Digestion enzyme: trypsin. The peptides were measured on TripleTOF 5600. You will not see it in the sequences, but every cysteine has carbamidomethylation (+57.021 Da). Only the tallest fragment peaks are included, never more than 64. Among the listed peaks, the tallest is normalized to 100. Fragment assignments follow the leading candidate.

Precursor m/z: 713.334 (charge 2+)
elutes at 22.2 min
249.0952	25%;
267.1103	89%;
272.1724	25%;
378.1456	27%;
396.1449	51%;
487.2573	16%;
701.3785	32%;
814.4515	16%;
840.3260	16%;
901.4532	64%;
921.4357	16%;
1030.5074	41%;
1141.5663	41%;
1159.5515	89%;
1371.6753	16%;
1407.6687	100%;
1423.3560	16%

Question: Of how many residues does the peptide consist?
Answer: A total of 12 residues.

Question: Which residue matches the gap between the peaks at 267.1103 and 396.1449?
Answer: The spacing of 129.0346 matches glutamate (E), whose residue mass is 129.0426.

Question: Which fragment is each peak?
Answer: 272.1724 = y2 +PR; 487.2573 = y4 +TN; 814.4515 = y7 +LDV; 901.4532 = y8 +S; 1030.5074 = y9 +E; 1159.5515 = y10 +E; 267.1103 = b2 +EH; 396.1449 = b3 +E; 840.3260 = b7; 1141.5663 = y10-H2O; 249.0952 = b2-H2O; 378.1456 = b3-H2O

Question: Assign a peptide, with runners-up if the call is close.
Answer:
  EHEESLDVTNPR - confident

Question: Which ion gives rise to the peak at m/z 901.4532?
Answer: Ion y8 is the peak at m/z 901.4532: the last 8 residues (SLDVTNPR), charge 1+.

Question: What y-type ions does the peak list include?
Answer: y2, y4, y7, y8, y9 and y10.

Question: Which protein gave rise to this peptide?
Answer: Cytochrome P450 2C40 (Cyp2c40, P56657), residues 250 to 261 (shared; other genes: 3).